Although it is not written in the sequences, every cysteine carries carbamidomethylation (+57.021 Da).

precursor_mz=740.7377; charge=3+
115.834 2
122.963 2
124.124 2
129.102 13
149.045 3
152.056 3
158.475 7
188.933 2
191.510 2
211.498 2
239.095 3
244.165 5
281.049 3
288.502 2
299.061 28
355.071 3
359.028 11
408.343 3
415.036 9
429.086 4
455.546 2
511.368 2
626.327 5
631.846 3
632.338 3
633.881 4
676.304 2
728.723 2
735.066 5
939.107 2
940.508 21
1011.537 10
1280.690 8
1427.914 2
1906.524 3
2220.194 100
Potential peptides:
#1 RTEPAAPVASTKAPAATSTPAPK (confidence 60%)
Measured neutral mass: 2219.191 Da
Peak assignments:
115.834 2 ?
122.963 2 ?
124.124 2 ?
129.102 13 y1-H2O
149.045 3 ?
152.056 3 ?
158.475 7 ?
188.933 2 ?
191.510 2 ?
211.498 2 ?
239.095 3 ?
244.165 5 y2
281.049 3 ?
288.502 2 ?
299.061 28 ?
355.071 3 ?
359.028 11 ?
408.343 3 ?
415.036 9 ?
429.086 4 ?
455.546 2 ?
511.368 2 ?
626.327 5 b6
631.846 3 b13-H2O++
632.338 3 b13-NH3++
633.881 4 ?
676.304 2 ?
728.723 2 ?
735.066 5 parent-NH3+++
939.107 2 ?
940.508 21 y10
1011.537 10 y11
1280.690 8 b13
1427.914 2 ?
1906.524 3 ?
2220.194 100 parent

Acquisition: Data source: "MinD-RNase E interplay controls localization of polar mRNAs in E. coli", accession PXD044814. The sample was taken from Escherichia coli. Experimental condition: strain: chi1488 (minicell-producing); material: minicells (cell poles); extract: anti-GFP pull-down of MS2-GFP-bound RNA, on-bead tryptic digest. The protease here was trypsin. Measurements were performed with Q Exactive Plus as the instrument. Fragments with a clear isotope pattern were recalculated as singly charged ions.